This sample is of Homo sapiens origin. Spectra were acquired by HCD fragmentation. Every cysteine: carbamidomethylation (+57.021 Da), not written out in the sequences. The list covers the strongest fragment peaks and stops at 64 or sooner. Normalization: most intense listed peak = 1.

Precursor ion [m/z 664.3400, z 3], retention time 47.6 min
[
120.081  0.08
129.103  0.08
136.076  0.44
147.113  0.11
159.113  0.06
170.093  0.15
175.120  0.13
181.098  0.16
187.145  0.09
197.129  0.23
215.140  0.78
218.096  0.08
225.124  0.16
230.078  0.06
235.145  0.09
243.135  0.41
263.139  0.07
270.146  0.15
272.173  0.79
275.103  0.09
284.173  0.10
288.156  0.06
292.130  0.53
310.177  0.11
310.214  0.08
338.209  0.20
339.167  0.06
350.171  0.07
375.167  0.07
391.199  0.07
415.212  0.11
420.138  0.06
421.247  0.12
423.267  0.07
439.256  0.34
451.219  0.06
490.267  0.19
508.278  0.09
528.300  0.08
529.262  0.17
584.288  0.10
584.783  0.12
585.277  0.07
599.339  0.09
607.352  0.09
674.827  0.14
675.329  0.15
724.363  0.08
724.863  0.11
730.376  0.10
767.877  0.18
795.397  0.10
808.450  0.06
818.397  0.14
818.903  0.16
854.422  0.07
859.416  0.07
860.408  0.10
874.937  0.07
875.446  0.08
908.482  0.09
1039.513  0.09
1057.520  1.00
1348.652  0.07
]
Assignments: 147.113 -> y1, 284.173 -> y2, 415.212 -> y3, 528.300 -> y4, 599.339 -> y5, 730.376 -> y6, 859.416 -> y7, 1057.520 -> y9, 529.262 -> y9²⁺, 1348.652 -> y11, 674.827 -> y11²⁺, 724.363 -> y12²⁺, 767.877 -> y13²⁺, 818.397 -> y14²⁺, 874.937 -> y15²⁺, 243.135 -> b2, 129.103 -> y1-H2O, 1039.513 -> y9-H2O, 584.288 -> y10-H2O²⁺, 584.783 -> y10-NH3²⁺, 225.124 -> b2-H2O, 338.209 -> b3-H2O, 439.256 -> b4-H2O, 215.140 -> a2, 235.145 -> internal-VY-CO, 263.139 -> internal-VY, 270.146 -> internal-TSV-H2O, 288.156 -> internal-TSV, 292.130 -> internal-YQ, 350.171 -> internal-SVY, 391.199 -> internal-VYQ, 451.219 -> internal-TSVY, 136.076 -> immonium Y, 675.329 -> y11²⁺ iso1, 724.863 -> y12²⁺ iso1, 818.903 -> y14²⁺ iso1, 875.446 -> y15²⁺ iso1
Best candidate: Q[+0.9840]LLTSVYQPTEMALMHK
Probability correct: 99%
Modified residues: deamidation on Q1 | Share of listed intensity explained: 67% | Cleavages seen: 13 of 16 | Organism: Homo sapiens | Measured neutral mass: 1989.998 Da | Order taken from the database: Q1-L2, Y7-Q8, P9-T10